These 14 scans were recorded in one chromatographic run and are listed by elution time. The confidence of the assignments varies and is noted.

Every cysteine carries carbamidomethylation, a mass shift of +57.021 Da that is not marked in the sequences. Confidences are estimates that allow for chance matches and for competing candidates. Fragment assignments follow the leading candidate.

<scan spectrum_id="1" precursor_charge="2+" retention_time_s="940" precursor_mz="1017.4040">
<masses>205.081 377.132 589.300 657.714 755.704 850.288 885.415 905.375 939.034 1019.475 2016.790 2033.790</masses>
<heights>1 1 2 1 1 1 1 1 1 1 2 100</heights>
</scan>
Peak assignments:
* 589.300 = y5
* 850.288 = b8
* 2033.790 = p
First choice: TGGCAENCGYCSQSAHFK
Assignment confidence: 60%
Not ruled out: none

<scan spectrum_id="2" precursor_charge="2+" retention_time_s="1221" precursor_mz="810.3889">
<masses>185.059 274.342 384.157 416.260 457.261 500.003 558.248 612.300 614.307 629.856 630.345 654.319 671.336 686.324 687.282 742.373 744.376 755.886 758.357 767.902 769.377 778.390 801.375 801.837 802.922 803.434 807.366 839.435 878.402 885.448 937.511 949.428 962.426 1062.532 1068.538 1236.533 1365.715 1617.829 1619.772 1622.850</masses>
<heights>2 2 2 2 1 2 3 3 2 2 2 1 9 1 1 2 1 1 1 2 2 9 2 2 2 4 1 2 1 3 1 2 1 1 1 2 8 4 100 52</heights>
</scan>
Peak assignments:
* 416.260 = y4
* 558.248 = b6
* 654.319 = b7-NH3
* 671.336 = b7
* 742.373 = b8
* 778.390 = p-CH4SO(2+)
* 801.375 = p-H2O(2+)
* 807.366 = y7
* 878.402 = y8
* 949.428 = y9
* 1062.532 = y10
* 1619.772 = p
First choice: GGAEDKIAAM[Oxidation]EDAGIR
Assignment confidence: 90%
Not ruled out: none
Bond coverage: 5 of 15 | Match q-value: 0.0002 | Species: Caulobacter vibrioides

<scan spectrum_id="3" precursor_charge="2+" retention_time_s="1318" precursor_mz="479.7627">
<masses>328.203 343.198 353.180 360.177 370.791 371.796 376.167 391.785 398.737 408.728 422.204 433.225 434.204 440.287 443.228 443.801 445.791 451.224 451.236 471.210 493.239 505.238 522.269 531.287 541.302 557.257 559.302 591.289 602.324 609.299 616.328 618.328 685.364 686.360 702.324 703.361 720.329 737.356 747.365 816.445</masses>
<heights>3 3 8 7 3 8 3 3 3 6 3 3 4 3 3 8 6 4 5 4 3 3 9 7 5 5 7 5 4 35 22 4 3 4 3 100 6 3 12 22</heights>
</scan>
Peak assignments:
* 343.198 = b4
* 408.728 = y8(2+)
* 541.302 = y5-H2O
* 559.302 = y5
* 616.328 = y6
* 703.361 = y7
* 816.445 = y8
First choice: AAISGPLSDK
Assignment confidence: 90%
Not ruled out: none
Bond coverage: 4 of 9 | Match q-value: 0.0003 | Species: Caulobacter vibrioides

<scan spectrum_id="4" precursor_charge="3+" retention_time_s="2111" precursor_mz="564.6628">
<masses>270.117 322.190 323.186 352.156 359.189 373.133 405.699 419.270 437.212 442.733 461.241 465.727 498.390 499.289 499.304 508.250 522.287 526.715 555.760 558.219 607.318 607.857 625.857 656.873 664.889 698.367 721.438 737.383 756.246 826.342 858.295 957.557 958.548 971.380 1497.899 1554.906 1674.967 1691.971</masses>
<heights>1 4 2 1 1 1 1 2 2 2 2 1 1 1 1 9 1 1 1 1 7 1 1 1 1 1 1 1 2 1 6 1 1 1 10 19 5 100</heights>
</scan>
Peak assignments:
* 499.304 = y5
* 607.857 = y11(2+)
* 957.557 = y9
* 1497.899 = y14
* 1691.971 = p
First choice: HGGLLTRPIFTPAVGR
Assignment confidence: 90%
Not ruled out: none
Bond coverage: 4 of 15 | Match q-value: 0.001 | Species: Caulobacter vibrioides

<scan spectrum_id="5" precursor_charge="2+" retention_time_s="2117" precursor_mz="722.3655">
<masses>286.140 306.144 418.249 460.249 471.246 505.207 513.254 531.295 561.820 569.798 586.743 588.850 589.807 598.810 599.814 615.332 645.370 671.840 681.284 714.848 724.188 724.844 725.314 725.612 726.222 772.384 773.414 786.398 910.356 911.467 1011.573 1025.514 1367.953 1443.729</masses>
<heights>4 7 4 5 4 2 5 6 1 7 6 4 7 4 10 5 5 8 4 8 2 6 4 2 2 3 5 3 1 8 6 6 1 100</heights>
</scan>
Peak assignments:
* 306.144 = b3
* 460.249 = y4
* 513.254 = y9(2+)
* 531.295 = y5
* 569.798 = y10(2+)
* 671.840 = y12(2+)
* 773.414 = y7
* 1025.514 = y9
* 1443.729 = p
First choice: TFGLDHEIADAVR
Assignment confidence: 99%
Not ruled out: none
Bond coverage: 6 of 12 | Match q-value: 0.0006 | Species: Caulobacter vibrioides

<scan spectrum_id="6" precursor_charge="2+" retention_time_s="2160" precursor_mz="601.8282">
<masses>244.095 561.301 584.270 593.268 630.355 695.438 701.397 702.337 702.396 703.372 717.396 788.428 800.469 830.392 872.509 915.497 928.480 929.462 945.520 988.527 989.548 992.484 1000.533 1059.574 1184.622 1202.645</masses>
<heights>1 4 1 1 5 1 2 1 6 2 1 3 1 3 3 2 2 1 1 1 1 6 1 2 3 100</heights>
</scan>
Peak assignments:
* 702.337 = b5
* 800.469 = y6
* 830.392 = b6
* 915.497 = y7
* 929.462 = b7
* 1202.645 = p
First choice: MRDWLQVVR
Assignment confidence: 90%
Not ruled out: none
Bond coverage: 5 of 8 | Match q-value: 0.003 | Species: Caulobacter vibrioides

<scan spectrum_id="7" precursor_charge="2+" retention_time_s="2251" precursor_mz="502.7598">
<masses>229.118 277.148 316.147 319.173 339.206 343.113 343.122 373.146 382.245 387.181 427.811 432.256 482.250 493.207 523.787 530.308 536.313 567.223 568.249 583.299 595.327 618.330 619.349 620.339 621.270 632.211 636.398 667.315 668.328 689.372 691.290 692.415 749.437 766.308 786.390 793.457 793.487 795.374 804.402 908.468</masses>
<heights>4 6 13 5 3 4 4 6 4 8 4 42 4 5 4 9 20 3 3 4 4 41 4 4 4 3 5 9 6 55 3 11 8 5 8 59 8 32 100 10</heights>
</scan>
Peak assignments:
* 229.118 = int LD
* 316.147 = b3
* 319.173 = y3
* 387.181 = b4
* 432.256 = y4
* 618.330 = y5
* 668.328 = b6-H2O
* 689.372 = y6
* 786.390 = y7-H2O
* 804.402 = y7
First choice: SLDAWLSGR
Assignment confidence: 99%
Not ruled out: none
Bond coverage: 5 of 8 | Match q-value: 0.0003 | Species: Caulobacter vibrioides

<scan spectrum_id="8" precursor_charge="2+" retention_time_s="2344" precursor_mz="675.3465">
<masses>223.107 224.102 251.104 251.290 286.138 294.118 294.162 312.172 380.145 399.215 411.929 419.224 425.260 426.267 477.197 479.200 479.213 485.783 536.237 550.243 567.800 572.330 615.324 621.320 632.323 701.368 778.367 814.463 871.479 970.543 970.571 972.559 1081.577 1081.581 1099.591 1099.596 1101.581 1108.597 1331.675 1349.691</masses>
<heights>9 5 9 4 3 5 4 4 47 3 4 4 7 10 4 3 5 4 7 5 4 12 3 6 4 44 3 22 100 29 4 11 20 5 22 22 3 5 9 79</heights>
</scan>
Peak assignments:
* 223.107 = a2
* 251.104 = b2
* 286.138 = int EVG
* 312.172 = y2
* 380.145 = b3
* 399.215 = y6-NH3(2+)
* 425.260 = y3
* 479.213 = b4
* 485.783 = y8(2+)
* 536.237 = b5
* 572.330 = y4
* 701.368 = y5
* 778.367 = b7
* 814.463 = y6
* 871.479 = y7
* 970.543 = y8
* 1081.577 = y9-H2O
* 1099.591 = y9
* 1349.691 = p
First choice: SYEVGLEFLHR
Assignment confidence: 99%
Not ruled out: none
Bond coverage: 8 of 10 | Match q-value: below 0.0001 | Species: Caulobacter vibrioides

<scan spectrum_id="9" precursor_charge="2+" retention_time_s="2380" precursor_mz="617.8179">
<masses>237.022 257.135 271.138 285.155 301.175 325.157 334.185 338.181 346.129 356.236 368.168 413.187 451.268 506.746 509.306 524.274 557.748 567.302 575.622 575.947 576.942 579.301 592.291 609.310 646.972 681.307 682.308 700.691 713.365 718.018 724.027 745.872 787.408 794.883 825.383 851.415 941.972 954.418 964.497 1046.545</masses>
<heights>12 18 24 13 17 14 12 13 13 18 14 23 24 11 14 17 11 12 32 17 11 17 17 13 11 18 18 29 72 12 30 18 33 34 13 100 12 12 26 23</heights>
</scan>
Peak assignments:
* 271.138 = b3
* 285.155 = int GNL
* 609.310 = p-NH3(2+)
* 681.307 = y5
* 787.408 = y7-CH4SO
* 851.415 = y7
* 964.497 = y8
First choice: VGNLGLDMM[Oxidation]LR
Assignment confidence: 45%
Not ruled out: VGNLGLDM[Oxidation]MLR 45%
These differ only in where the modification sits.
Species: Caulobacter vibrioides

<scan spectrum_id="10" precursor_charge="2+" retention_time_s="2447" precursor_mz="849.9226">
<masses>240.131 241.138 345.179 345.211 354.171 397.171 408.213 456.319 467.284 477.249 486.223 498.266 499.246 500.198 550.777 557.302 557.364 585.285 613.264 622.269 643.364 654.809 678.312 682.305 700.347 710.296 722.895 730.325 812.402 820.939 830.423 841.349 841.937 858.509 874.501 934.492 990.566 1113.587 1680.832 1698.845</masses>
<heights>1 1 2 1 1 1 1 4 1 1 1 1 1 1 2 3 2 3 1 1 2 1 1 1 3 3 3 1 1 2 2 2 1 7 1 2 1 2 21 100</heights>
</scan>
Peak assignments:
* 240.131 = b2-H2O
* 345.179 = b3
* 456.319 = y4
* 557.364 = y5
* 613.264 = b11-H2O(2+)
* 622.269 = b11(2+)
* 682.305 = a6
* 710.296 = b6
* 841.349 = b7
* 858.509 = y8
* 1698.845 = p
First choice: EKSSDYMGLMTPVLK
Assignment confidence: 90%
Not ruled out: none
Bond coverage: 5 of 14 | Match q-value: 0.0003 | Species: Caulobacter vibrioides

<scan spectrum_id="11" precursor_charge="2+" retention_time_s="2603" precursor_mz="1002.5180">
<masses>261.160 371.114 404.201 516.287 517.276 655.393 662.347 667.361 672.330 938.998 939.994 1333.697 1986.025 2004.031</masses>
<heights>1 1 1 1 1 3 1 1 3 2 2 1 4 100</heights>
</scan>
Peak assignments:
* 655.393 = y6
* 672.330 = b7
* 2004.031 = p
First choice: GAPADFLTLDPNHPNLVGR
Assignment confidence: 60%
Not ruled out: none

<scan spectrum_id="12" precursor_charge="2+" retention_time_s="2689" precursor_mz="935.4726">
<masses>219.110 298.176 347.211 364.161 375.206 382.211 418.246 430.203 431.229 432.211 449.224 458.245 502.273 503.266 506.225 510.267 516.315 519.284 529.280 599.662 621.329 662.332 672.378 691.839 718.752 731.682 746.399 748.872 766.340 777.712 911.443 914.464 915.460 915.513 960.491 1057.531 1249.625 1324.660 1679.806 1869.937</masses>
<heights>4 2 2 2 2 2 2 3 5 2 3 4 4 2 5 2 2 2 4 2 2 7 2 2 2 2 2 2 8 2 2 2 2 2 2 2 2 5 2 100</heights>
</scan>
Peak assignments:
* 219.110 = b2
* 347.211 = a4
* 375.206 = b4
* 458.245 = b5-H2O
* 529.280 = b6-H2O
* 621.329 = y5
* 662.332 = y11(2+)
* 960.491 = y8
* 1249.625 = b12
* 1869.937 = p
First choice: AFGVTAPEHPEIMAMLR
Assignment confidence: 90%
Not ruled out: none
Bond coverage: 5 of 16 | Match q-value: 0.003 | Species: Caulobacter vibrioides

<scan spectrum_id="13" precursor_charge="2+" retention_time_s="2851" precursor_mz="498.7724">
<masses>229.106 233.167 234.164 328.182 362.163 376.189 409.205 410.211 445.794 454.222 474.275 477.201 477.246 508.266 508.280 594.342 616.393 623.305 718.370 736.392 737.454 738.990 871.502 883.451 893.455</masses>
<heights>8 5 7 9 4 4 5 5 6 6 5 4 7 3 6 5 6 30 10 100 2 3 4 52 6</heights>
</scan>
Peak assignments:
* 233.167 = a2
* 376.189 = int FID
* 409.205 = y3
* 477.201 = int DVFD
* 508.280 = y4
* 623.305 = y5
* 718.370 = y6-H2O
* 736.392 = y6
* 883.451 = y7
First choice: LFIDVFDK
Assignment confidence: 99%
Not ruled out: none
Bond coverage: 5 of 7 | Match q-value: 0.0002 | Species: Caulobacter vibrioides

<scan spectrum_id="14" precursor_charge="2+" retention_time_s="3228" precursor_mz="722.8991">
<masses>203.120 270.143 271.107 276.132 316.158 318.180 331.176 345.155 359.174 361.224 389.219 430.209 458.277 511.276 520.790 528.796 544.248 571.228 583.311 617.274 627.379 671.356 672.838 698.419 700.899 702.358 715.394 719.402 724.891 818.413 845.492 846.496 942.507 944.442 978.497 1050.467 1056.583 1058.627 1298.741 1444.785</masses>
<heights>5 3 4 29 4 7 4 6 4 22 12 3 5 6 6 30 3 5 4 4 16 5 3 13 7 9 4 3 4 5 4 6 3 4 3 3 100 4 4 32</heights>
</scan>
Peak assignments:
* 276.132 = b3
* 359.174 = int PNF
* 361.224 = a4
* 389.219 = b4
* 430.209 = int PNFA
* 528.796 = y9(2+)
* 627.379 = y5
* 698.419 = y6
* 818.413 = b8
* 845.492 = y7
* 942.507 = y8-NH3
* 1056.583 = y9
* 1444.785 = p
First choice: FAGLPNFAPEILR
Assignment confidence: 90%
Not ruled out: none
Bond coverage: 5 of 12 | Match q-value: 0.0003 | Species: Caulobacter vibrioides

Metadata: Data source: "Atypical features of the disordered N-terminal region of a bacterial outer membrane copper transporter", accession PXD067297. Organism: Caulobacter vibrioides NA1000. Conditions of this sample: strain: NA1000; medium: PYE. Digested with trypsin. These spectra were measured on timsTOF Pro.